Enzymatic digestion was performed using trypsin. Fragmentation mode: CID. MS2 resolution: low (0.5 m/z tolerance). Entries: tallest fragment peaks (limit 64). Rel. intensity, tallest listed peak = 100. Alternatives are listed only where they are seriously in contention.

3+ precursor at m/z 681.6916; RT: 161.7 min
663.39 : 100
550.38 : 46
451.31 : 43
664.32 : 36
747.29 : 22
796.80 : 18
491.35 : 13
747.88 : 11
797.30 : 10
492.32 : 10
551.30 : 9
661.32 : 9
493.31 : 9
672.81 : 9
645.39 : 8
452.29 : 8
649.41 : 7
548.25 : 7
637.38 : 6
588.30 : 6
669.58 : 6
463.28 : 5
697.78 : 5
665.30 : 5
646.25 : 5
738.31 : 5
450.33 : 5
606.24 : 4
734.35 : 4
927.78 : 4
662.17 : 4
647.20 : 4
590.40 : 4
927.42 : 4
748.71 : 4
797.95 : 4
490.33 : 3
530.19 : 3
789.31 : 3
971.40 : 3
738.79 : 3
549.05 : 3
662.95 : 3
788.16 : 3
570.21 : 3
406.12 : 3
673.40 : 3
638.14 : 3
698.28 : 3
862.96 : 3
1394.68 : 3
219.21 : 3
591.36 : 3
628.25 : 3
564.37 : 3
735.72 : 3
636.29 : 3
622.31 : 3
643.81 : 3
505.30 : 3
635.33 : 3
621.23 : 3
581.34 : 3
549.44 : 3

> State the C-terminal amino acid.
Lysine, K.

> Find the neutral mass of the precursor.
That works out to 2042.053 Da: (m/z − 1.00728) × 3.

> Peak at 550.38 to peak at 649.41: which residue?
A gap of 99.03 fits valine (V), residue mass 99.07.

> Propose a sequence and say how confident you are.
[Acetyl]-M[Oxidation]ETQLQSIFEEVVK[TMTpro], 99%

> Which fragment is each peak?
- y1 +K[TMTpro], 451.31
- y2 +V, 550.38
- y3 +V, 649.41
- y12++, 862.96
- y13++ +E, 927.42
- b4, 548.25
- b5 +L, 661.32
- b6 +Q, 789.31
- b11, 1394.68
- b11++, 697.78
- b12++ +V, 747.29
- b13++ +V, 796.80
- b4-H2O, 530.19
- b8-H2O, 971.40
- b12-H2O++, 738.31
- y1 13C, 452.29
- y2 13C, 551.30
- b5 13C, 662.17

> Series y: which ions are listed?
y1, y2, y3, y12 and y13.

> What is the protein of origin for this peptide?
Mediator of RNA polymerase II transcription subunit 23 (MED23, Q9ULK4), residues 1 to 14.

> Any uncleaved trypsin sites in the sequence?
No missed cleavages.

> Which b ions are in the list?
b4, b5, b6, b11, b12 and b13.